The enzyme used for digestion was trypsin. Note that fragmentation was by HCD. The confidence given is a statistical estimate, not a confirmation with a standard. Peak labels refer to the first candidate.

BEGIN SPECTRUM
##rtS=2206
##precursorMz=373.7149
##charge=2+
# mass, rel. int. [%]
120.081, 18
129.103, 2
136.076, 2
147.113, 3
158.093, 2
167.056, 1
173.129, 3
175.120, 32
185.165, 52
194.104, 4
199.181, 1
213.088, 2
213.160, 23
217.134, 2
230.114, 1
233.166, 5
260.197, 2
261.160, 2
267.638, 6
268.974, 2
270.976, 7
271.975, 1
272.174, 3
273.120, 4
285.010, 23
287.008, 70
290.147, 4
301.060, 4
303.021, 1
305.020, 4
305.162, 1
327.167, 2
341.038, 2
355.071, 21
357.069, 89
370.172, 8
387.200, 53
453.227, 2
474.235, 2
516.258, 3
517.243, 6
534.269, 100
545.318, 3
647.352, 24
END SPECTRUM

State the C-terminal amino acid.
Arginine, symbol R.

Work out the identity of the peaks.
175.120 is y1; 290.147 is y2; 387.200 is y3; 534.269 is y4; 267.638 is y4^2+; 647.352 is y5; 213.160 is b2; 158.093 is y1-17; 273.120 is y2-17; 370.172 is y3-17; 516.258 is y4-18; 517.243 is y4-17; 185.165 is a2; 213.088 is int(PD); 233.166 is int(LF-28); 261.160 is int(LF); 120.081 is immonium F

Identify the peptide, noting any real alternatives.
  VLFPDR, 99%

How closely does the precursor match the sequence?
Taking 373.7134 as the calculated m/z, the error equals +4.0 ppm.

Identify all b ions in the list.
b2.

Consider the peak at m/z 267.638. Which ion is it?
m/z 267.638 represents y4^2+, namely the last 4 residues (FPDR), charge 2+.

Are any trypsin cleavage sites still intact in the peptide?
None.